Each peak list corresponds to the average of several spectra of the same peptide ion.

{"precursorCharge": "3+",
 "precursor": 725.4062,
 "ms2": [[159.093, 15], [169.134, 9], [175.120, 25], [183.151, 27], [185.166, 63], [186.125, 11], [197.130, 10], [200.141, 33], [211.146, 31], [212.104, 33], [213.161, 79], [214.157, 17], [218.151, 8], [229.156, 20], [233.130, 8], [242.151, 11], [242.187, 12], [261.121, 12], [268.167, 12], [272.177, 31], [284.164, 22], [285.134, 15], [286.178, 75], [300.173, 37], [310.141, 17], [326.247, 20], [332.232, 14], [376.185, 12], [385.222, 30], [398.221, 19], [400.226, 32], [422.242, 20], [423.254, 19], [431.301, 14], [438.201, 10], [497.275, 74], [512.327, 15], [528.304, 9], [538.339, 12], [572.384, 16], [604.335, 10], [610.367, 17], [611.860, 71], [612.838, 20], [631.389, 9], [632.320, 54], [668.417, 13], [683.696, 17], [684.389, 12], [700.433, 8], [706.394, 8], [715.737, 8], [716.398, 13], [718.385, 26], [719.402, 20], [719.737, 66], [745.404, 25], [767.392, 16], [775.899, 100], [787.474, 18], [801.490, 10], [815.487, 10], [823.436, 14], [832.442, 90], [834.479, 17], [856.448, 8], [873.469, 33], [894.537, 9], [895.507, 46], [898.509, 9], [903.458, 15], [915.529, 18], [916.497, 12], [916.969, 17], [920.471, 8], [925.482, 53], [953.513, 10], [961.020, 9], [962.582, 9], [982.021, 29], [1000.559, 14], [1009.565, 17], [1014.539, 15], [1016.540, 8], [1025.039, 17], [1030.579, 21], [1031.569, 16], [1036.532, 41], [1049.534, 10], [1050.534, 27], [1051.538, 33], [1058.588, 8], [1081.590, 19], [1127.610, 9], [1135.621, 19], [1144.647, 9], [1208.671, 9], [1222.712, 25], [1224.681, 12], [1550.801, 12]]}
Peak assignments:
m/z 175.120: y1 +R
m/z 423.254: y7²⁺
m/z 1031.569: y9 +GE
m/z 1144.647: y10 +I
m/z 895.507: y17²⁺
m/z 1009.565: y19²⁺ +LD
m/z 385.222: b3 +RLD
m/z 668.417: b6 +GII
m/z 815.487: b7 +F
m/z 1030.579: b10 +TGG
m/z 1000.559: b19²⁺
m/z 1014.539: y9-NH3
m/z 745.404: y14-NH3²⁺
m/z 719.402: parent-H2O³⁺
m/z 719.737: parent-NH3³⁺
Leading candidate: RLDGIIFTGGIGENSSLIRR, probability 0.90
Modified residues: none
Chemical formula: C94H160N30O29
Intensity explained: 15%
Bonds covered: 8 of 19
Protein match: Propionate kinase (tdcD, P11868)
Organism: Escherichia coli
Residues the ladder does not order: L2-D3, G4-I6, T8-G10, G12-E13, N14-R19

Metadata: The material is from Escherichia coli. Note that fragmentation was by HCD.